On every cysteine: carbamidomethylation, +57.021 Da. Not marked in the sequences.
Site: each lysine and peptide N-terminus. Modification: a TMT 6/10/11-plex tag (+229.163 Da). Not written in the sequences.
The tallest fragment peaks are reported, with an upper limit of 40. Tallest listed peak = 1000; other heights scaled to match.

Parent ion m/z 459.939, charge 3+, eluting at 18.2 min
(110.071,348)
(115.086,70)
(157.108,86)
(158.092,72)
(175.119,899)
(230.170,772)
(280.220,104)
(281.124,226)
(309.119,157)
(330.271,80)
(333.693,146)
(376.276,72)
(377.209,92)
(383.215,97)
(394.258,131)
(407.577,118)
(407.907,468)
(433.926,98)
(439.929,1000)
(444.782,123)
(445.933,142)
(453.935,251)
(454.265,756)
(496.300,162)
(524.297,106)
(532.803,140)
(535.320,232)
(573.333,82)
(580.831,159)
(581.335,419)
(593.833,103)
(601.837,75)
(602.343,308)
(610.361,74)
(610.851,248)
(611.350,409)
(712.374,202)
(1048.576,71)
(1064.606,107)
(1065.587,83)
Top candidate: KAEEMRR
P(correct): 90%
Modifications: only the fixed ones
Calculated monoisotopic mass: 1376.7964 Da
Matched intensity: 38%
Bonds covered: 3 of 6
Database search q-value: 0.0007
Protein match: DnaJ homolog subfamily C member 21 (DNAJC21, Q5F1R6)
Organism: Homo sapiens
Fragment annotation: 175.119 is y1, 230.170 is intact tag, 454.265 is precursor-NH3+++, 602.343 is b6++, 453.935 is precursor-H2O+++, 394.258 is b3++, 524.297 is b5++, 593.833 is b6-NH3++, 157.108 is y1-H2O, 158.092 is y1-NH3

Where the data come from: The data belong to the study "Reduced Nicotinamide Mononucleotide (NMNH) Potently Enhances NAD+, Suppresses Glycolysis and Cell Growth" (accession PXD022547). Sample species: Homo sapiens. Recorded for this sample: material: cultured cells. Protein digestion was performed with trypsin. Mass spectrometer: Orbitrap Fusion Lumos. Fragmentation method: HCD.